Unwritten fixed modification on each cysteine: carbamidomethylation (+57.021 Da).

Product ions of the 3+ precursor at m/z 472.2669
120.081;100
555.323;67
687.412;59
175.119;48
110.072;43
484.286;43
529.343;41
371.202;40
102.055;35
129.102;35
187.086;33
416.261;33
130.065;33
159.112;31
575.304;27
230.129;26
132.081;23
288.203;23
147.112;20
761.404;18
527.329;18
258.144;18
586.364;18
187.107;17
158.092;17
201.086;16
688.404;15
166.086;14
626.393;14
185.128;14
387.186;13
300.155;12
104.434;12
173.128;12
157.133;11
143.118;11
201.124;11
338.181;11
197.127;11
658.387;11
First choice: RVDLAVSVAEVEK - 99%
Modifications: none | Formula: C61H107N17O21 | Calculated mass: 1413.7827 Da | Source protein: Trigger factor (tig, Q7WK84)
What each peak is:
120.081;100 b2-NH3++
555.323;67 b5
687.412;59 ?
175.119;48 ?
110.072;43 ?
484.286;43 b4
529.343;41 ?
371.202;40 b3
102.055;35 Imm-E
129.102;35 y1-H2O
187.086;33 ?
416.261;33 ?
130.065;33 ?
159.112;31 ?
575.304;27 y5
230.129;26 ?
132.081;23 ?
288.203;23 ?
147.112;20 y1
761.404;18 y7
527.329;18 a5
258.144;18 y2-H2O
586.364;18 ?
187.107;17 ?
158.092;17 ?
201.086;16 ?
688.404;15 ?
166.086;14 ?
626.393;14 ?
185.128;14 ?
387.186;13 int SVAE
300.155;12 int DLA
104.434;12 ?
173.128;12 ?
157.133;11 ?
143.118;11 ?
201.124;11 ?
338.181;11 ?
197.127;11 ?
658.387;11 ?

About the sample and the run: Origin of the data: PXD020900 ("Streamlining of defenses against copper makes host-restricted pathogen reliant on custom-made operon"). Origin (species): Bordetella bronchiseptica. Experimental condition: material: cells; medium: Stainer-Scholte medium. The protease here was trypsin. Data were collected on Q Exactive.